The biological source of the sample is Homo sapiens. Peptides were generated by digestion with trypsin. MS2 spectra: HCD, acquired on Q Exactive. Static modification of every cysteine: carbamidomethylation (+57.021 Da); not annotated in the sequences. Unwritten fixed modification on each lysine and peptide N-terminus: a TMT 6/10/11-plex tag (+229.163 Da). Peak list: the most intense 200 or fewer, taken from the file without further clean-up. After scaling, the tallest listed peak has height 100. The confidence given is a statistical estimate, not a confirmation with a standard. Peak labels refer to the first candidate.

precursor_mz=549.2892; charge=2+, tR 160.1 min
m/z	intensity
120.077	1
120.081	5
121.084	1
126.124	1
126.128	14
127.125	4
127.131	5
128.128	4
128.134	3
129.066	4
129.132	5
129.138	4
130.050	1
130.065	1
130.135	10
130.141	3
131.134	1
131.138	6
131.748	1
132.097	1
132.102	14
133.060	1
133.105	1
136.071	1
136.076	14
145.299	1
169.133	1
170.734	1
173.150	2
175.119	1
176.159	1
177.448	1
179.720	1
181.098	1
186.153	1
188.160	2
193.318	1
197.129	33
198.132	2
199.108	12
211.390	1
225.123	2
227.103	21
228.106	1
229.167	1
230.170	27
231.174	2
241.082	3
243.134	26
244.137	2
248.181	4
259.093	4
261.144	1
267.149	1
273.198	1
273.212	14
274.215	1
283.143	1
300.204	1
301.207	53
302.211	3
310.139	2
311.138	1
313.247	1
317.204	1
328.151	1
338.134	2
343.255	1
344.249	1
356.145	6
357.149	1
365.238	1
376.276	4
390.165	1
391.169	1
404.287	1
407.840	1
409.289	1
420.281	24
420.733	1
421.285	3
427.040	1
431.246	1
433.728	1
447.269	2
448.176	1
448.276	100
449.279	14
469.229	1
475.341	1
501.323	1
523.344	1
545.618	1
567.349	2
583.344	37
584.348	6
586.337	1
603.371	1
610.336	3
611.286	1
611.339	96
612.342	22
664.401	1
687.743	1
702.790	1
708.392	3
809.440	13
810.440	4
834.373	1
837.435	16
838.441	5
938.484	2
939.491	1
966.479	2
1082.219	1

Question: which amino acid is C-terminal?
Leucine or isoleucine, L/I.

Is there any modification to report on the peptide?
No reportable modification.

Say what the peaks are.
y1 +I at 132.102, y2 +E at 261.144, b1 +A at 301.207, b2 +F at 448.276, b3 +Y at 611.339, b4 +P at 708.392, b5 +E at 837.435, b6 +E at 966.479, y2-H2O at 243.134, y4-H2O at 469.229, a1 at 273.212, a2 at 420.281, a3 at 583.344, a5 at 809.440, a6 at 938.484, int(PE-CO) at 199.108, int(PE) at 227.103, int(EE-H2O) at 241.082, int(EE) at 259.093, int(FY-CO) at 283.143, int(FY) at 311.138, int(PEE-H2O) at 338.134, int(PEE) at 356.145, int(YPE) at 390.165, imm. F at 120.081, imm. Y at 136.076, intact tag at 230.170, reporter at 126.124, reporter at 126.128, reporter at 127.125, reporter at 127.131, reporter at 128.128, reporter at 128.134, reporter at 129.132, reporter at 129.138, reporter at 130.135, reporter at 130.141, reporter at 131.134, reporter at 131.138, imm. F+i at 121.084, y1+i at 133.105, int(PE)+i at 228.106, intact tag+i at 231.174, y2-H2O+i at 244.137, a1+i at 274.215, b1+i at 302.211, int(PEE)+i at 357.149, a2+i at 421.285, b2+i at 449.279, a3+i at 584.348, b3+i at 612.342, a5+i at 810.440, b5+i at 838.441, a6+i at 939.491

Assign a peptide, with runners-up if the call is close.
AFYPEEI
Est. probability: 98%
Also possible: none close